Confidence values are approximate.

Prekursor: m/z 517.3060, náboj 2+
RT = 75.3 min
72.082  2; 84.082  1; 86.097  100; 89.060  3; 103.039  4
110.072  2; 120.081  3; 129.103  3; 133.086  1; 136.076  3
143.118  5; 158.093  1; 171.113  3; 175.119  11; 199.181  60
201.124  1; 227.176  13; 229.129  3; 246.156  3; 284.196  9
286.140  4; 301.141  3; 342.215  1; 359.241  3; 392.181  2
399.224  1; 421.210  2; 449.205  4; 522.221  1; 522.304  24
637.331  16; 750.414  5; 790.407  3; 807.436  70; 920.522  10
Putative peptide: LLGLDYIAR
P(correct): 99%
Modifications: none
Formula: C48H80N12O13
Error: +0.6 ppm
Explained intensity: 93%
Taxon: Dreissena polymorpha
Neutral mass: 1032.597 Da
Ions assigned: 86.097 immonium L/I, 807.436 y7, 199.181 a2, 522.304 y4, 637.331 y5, 227.176 b2, 175.119 y1, 920.522 y8, 284.196 b3, 750.414 y6, 143.118 int LG-CO, 286.140 int GLD, 449.205 int GLDY, 229.129 y2-NH3, 246.156 y2, 136.076 immonium Y, 171.113 int LG, 359.241 y3, 790.407 y7-NH3, 392.181 int LDY, 342.215 y3-NH3, 399.224 int LGLD, 158.093 y1-NH3

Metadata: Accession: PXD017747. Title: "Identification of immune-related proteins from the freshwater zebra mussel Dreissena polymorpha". Sample from Dreissena polymorpha. Digested with trypsin. These spectra were measured on Q Exactive HF.